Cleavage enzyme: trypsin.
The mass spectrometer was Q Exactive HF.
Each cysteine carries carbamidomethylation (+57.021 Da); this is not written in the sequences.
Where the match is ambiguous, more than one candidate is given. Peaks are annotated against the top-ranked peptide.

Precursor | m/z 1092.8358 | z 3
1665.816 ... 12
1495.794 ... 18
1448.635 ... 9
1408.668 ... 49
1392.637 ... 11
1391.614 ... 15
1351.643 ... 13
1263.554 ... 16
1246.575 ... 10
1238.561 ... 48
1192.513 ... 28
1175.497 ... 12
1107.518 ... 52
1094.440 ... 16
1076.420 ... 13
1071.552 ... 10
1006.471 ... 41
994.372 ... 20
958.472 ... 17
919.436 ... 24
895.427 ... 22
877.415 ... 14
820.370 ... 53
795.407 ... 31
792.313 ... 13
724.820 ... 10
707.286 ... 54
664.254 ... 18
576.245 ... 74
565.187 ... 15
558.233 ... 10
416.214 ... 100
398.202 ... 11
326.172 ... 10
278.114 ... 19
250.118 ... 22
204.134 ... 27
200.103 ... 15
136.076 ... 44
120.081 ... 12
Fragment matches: y2 at 204.134, y4 at 416.214, y5 at 576.245, y6 at 707.286, y7 at 820.370, y8 at 919.436, y9 at 1006.471, y10 at 1107.518, y11 at 1238.561, y12 at 1351.643, y13 at 1408.668, y16 at 1665.816, b2 at 278.114, b5 at 565.187, b6 at 664.254, b7 at 792.313, b9 at 994.372, b11 at 1192.513, b12 at 1263.554, b13 at 1391.614, b14 at 1448.635, y4-H2O at 398.202, y5-H2O at 558.233, b10-NH3 at 1076.420, b11-NH3 at 1175.497, a2 at 250.118, internal AQ at 200.103, imm. Y at 136.076
Top candidate: NYDGDVQSDVVAQGYGSLGLMTSVLMCPDGK
ID confidence: very strong
Mods: only the fixed ones | Molecular formula: C138H218N36O50S3 | Monoisotopic mass: 3275.4785 Da | Mass error: +2.2 ppm | Share of listed intensity explained: 82% | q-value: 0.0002 | Neutral mass: 3275.486 Da | Order not shown by the fragments: N1-Y2, D3-D5, S8-D9, G16-L18, P28-D29, G30-K31